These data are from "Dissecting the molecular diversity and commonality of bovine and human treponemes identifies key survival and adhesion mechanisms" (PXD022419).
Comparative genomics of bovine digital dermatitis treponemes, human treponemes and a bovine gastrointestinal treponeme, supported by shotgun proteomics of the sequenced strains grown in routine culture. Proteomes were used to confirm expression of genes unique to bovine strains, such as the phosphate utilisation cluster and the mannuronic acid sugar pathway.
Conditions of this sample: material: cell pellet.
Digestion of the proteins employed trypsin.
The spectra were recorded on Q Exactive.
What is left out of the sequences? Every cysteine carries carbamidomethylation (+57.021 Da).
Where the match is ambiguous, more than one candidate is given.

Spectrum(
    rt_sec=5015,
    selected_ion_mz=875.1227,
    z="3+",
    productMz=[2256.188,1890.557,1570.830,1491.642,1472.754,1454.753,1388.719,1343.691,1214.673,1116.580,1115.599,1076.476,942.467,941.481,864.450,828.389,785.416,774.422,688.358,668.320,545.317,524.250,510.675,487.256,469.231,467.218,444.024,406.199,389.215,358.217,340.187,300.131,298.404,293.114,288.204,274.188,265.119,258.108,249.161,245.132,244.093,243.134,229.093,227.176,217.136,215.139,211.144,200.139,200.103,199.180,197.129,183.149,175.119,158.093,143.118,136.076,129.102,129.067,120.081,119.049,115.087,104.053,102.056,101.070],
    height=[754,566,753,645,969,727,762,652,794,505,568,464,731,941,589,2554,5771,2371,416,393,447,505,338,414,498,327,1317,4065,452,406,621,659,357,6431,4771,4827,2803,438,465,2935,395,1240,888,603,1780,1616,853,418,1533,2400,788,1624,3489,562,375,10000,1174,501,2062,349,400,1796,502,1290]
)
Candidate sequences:
1) YELMIVFPIEEAQFKPGIEDVR, 0.90
Modifications: none
Precursor mass error: +2.3 ppm
Explained intensity: 65%
Bonds covered: 9 of 21
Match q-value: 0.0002
Source protein: Small ribosomal subunit protein bS6 (rpsF, A0AA87NL03)
Position in protein: 4-25
Measured neutral mass: 2622.346 Da
Residues whose order the peaks leave open: Y1-E2, M4-F7, P8-E10, E11-K15, G17-E19
Ion assignments: 101.070 = Imm-Q, 102.056 = Imm-E, 104.053 = Imm-M, 120.081 = Imm-F, 136.076 = Imm-Y, 158.093 = y1-NH3+, 175.119 = y1+, 183.149 = internal PI-CO, 200.103 = internal AQ, 211.144 = internal PI, 215.139 = internal EL-CO, 217.136 = internal LM-CO, 243.134 = internal EL, 245.132 = internal LM, 265.119 = a2+, 274.188 = y2+, 293.114 = b2+, 340.187 = internal PIE, 358.217 = internal LMI, 389.215 = y3+, 406.199 = b3+, 469.231 = internal PIEE, 487.256 = internal ELMI, 688.358 = y6+, 785.416 = y7+, 864.450 = y15++, 1388.719 = y12+